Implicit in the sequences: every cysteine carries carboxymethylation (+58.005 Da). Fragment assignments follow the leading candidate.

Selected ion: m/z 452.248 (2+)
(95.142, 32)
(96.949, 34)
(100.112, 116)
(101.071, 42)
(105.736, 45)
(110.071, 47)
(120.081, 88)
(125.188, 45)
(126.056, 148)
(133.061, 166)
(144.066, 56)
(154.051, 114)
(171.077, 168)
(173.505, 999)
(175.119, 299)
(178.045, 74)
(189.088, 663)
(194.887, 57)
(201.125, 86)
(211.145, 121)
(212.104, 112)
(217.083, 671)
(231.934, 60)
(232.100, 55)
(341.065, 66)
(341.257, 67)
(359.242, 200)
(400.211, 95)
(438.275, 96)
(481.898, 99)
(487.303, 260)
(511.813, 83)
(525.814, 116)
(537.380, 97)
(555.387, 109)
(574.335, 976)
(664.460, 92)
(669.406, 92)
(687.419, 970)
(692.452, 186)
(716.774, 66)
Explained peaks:
- y1, 175.119
- y3, 359.242
- y4, 487.303
- y5, 574.335
- y6, 687.419
- b2, 217.083
- y6-H2O, 669.406
- a2, 189.088
- int(LS), 201.125
- Imm-Q, 101.071
Hits:
  SELSQAIR	0.99
Modifications: none
Chemical formula: C37H66N12O14
Bonds covered: 5 of 7
Taxon: Mytilus edulis
Neutral mass: 902.481 Da
Order not shown by the fragments: S1-E2, A6-I7

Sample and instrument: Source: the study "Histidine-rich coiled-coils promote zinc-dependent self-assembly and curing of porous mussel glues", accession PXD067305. This sample is of Mytilus edulis origin. For digestion, trypsin was used. Instrument used: Orbitrap Fusion.